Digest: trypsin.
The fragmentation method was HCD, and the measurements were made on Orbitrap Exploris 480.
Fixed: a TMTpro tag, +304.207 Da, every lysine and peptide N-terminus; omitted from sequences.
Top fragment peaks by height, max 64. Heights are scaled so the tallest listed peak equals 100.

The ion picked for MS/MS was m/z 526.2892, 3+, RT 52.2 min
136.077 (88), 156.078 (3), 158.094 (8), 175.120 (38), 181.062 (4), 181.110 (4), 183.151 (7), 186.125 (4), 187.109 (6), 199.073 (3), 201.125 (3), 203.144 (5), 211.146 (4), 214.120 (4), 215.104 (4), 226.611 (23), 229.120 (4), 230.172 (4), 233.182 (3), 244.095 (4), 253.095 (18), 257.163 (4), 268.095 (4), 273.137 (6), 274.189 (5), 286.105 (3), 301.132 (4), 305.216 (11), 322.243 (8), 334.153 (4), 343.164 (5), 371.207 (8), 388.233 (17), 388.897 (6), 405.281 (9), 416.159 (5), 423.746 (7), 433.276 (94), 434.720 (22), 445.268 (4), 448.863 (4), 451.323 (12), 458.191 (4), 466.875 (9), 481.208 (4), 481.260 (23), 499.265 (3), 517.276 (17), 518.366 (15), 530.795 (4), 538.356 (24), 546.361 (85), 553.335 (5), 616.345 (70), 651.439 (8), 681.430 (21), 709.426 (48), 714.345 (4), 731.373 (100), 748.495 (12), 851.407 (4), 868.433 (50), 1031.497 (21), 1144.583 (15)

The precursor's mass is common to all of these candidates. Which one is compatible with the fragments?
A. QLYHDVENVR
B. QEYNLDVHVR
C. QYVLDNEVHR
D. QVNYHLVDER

(A)
A count of matched b and y ions gives 16 for A, 4 for B, 3 for C and 3 for D.

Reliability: 99%
Labelled peaks: y1 (175.120) | y2 (274.189) | y3 (388.233) | y4 (517.276) | y5 (616.345) | y6 (731.373) | y7 (868.433) | y7^2+ (434.720) | y8 (1031.497) | y9 (1144.583) | b1 (433.276) | b2 (546.361) | b3 (709.426) | b4^2+ (423.746) | b5^2+ (481.260) | b6^2+ (530.795) | y1-17 (158.094) | y2-17 (257.163) | y3-17 (371.207) | y4-18 (499.265) | y6-17 (714.345) | y7-17 (851.407) | a1 (405.281) | a2 (518.366) | a3 (681.430) | int. NV-28 (186.125) | int. DV-28 (187.109) | int. VE-28 (201.125) | int. NV (214.120) | int. DV (215.104) | int. VE (229.120) | int. EN (244.095) | int. HD (253.095) | int. YH-28 (273.137) | int. YH (301.132) | int. VEN (343.164) | int. YHD (416.159) | int. DVEN (458.191) | int. HDVE (481.208) | Imm-Y (136.077) | intact tag (305.216)